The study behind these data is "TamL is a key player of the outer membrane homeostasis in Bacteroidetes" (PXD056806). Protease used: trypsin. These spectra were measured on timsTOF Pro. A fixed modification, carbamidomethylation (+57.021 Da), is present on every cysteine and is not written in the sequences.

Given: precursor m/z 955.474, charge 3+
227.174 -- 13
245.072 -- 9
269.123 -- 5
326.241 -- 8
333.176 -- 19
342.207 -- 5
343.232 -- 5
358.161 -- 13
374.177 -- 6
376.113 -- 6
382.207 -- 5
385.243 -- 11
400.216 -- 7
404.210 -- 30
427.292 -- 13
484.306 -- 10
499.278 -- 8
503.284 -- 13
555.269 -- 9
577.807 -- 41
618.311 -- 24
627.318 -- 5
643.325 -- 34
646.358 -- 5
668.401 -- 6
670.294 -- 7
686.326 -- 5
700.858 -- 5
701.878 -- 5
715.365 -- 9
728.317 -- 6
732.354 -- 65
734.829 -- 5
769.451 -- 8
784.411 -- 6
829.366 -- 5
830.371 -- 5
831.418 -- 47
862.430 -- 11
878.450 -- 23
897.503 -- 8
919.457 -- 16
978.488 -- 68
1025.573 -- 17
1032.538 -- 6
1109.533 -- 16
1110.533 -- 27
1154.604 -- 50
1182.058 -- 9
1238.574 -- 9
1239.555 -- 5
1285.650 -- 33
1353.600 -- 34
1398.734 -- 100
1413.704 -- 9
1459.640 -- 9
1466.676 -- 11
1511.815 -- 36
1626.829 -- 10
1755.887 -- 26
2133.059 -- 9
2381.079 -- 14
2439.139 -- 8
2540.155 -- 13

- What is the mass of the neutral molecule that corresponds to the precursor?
  The value is 2863.400 Da, the product of (m/z − 1.00728) and 3.

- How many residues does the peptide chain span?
  Residues: 27.

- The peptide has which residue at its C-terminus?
  K = lysine.

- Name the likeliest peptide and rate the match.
  ILVTGPSTGAQEMIIDEMFVNDVAGEK - high, 99%

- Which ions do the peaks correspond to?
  {"b14": 1398.734, "y9": 978.488, "y7": 732.354, "b12": 1154.604, "y8": 831.418, "b15": 1511.815, "y12": 1353.600, "b13": 1285.650, "y4": 404.210, "b17": 1755.887, "y6": 618.311, "y3": 333.176, "b11": 1025.573, "y10": 1109.533, "y22": 2381.079, "y5": 503.284, "b2": 227.174, "b4": 427.292, "y7-NH3²⁺": 358.161, "y13": 1466.676, "b16": 1626.829, "b5": 484.306, "y22-H2O²⁺": 1182.058, "y11": 1238.574, "y10²⁺": 555.269, "b20": 2133.059, "b8": 769.451, "b3": 326.241, "b10": 897.503, "EMI internal": 374.177, "b7": 668.401}

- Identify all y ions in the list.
  y3, y4, y5, y6, y7, y8, y9, y10, y11, y12, y13 and y22.

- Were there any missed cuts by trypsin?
  Missed sites: 0.

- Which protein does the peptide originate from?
  Putative protease (SAMN05444388_10896, A0A1M5RCL1), residues 360 to 386.